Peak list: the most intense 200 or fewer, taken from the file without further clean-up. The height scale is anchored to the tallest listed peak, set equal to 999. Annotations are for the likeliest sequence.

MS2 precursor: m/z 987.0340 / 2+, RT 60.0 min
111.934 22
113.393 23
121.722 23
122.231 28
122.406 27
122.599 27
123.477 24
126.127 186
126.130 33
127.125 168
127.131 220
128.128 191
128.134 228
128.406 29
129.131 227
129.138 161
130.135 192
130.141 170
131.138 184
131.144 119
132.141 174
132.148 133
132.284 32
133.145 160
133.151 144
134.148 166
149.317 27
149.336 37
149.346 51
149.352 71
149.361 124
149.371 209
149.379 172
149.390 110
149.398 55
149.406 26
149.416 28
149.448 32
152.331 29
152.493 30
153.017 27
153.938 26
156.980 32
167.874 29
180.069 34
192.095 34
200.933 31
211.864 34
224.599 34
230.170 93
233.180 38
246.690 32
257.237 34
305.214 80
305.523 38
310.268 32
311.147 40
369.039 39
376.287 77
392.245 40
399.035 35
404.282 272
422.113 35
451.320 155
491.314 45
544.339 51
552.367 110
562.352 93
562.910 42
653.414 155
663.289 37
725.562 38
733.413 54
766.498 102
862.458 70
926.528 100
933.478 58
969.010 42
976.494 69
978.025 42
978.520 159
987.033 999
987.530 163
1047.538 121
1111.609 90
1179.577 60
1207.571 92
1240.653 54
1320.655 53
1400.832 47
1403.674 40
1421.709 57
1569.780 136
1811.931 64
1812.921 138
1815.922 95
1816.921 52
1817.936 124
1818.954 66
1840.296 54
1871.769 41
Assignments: 451.320 is y1, 552.367 is y2, 653.414 is y3, 766.498 is y4, 926.528 is y5, 1111.609 is y7, 1240.653 is y8, 1569.780 is y12, 404.282 is b1, 491.314 is b2, 562.352 is b3, 733.413 is b5, 862.458 is b6, 976.494 is b7, 1047.538 is b8, 1207.571 is b9, 1320.655 is b10, 1421.709 is b11, 544.339 is b3-18, 376.287 is a1, 1179.577 is a9, 978.025 is p-18^2+, 978.520 is p-17^2+, 987.033 is p^2+, 305.214 is cleaved tag, 126.127 is reporter, 126.130 is reporter, 127.125 is reporter, 127.131 is reporter, 128.128 is reporter, 128.134 is reporter, 129.131 is reporter, 129.138 is reporter, 130.135 is reporter, 130.141 is reporter, 131.138 is reporter, 131.144 is reporter, 132.141 is reporter, 132.148 is reporter, 133.145 is reporter, 133.151 is reporter, 134.148 is reporter, 987.530 is p^2+ 13C
Ranked matches:
- [TMTpro]-VSAGNENAC[Carbamidomethyl]LTTK[TMTpro] | 99%
PTMs: a TMTpro tag on the N-terminus, carbamidomethylation on C9 and a TMTpro tag on K13; Chemical formula: C70[13C]14H143N19[15N]4O28S; Theoretical neutral mass: 1972.0545 Da; Error: -0.5 ppm; Share of listed intensity explained: 68%; Species: Homo sapiens; Order not shown by the fragments: G4-N5

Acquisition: The sample was prepared from Homo sapiens. The sample: strain: GSC456; material: glioblastoma stem cells; health: glioblastoma; fraction: 04. The protease used was trypsin. Setup: Orbitrap Fusion Lumos, HCD.